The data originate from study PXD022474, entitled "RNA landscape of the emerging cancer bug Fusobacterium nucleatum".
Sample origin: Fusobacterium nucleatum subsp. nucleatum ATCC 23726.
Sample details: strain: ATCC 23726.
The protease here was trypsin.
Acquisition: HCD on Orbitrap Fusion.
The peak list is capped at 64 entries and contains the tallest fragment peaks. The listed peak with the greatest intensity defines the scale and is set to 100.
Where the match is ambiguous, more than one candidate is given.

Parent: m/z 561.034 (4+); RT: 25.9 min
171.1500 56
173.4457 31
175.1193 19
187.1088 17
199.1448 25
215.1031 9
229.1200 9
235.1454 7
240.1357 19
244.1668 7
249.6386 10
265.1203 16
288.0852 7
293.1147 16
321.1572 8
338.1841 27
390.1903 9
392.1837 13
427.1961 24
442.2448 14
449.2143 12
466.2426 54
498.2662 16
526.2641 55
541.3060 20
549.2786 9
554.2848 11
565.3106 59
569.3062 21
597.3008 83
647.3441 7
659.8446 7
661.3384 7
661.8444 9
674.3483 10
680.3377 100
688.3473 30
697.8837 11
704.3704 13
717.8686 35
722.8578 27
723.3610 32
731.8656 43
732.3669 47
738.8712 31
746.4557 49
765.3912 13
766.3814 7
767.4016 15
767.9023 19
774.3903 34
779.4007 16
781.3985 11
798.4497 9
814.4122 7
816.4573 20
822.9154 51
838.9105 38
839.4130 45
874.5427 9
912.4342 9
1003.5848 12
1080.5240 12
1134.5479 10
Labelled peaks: 175.12 is y1 +R, 338.18 is y2 +Y, 466.24 is y3 +Q, 565.31 is y4 +V, 680.34 is y5 +D, 779.40 is y6 +V, 1134.55 is y10, 738.87 is y12^2+ +WR, 774.39 is y13^2+ +A, 822.92 is y14^2+ +P, 427.20 is b3 +[Delta:H(2)C(2)]-DRE, 526.26 is b4 +V, 597.30 is b5 +A, 765.39 is b7 +PA, 554.28 is b9^2+ +WR, 659.84 is b11^2+ +PN, 688.35 is b12^2+ +G, 731.87 is b13^2+ +S, 781.40 is b14^2+ +V, 838.91 is b15^2+ +D, 321.16 is y2-17, 449.21 is y3-17, 814.41 is y14-17^2+, 722.86 is b13-18^2+, 498.27 is a4, 569.31 is a5, 187.11 is int. SV, 215.10 is int. VD, 229.12 is int. EV, 240.14 is int. APA, 723.36 is b13-18^2+ M+1, 732.37 is b13^2+ M+1, 839.41 is b15^2+ M+1
Match: [Delta:H(2)C(2)]-DREVAPAWRPNGSVDVQYR
Estimated confidence: 70%
Alternative assignments: something unlisted [30%]
Neutral mass: 2240.107 Da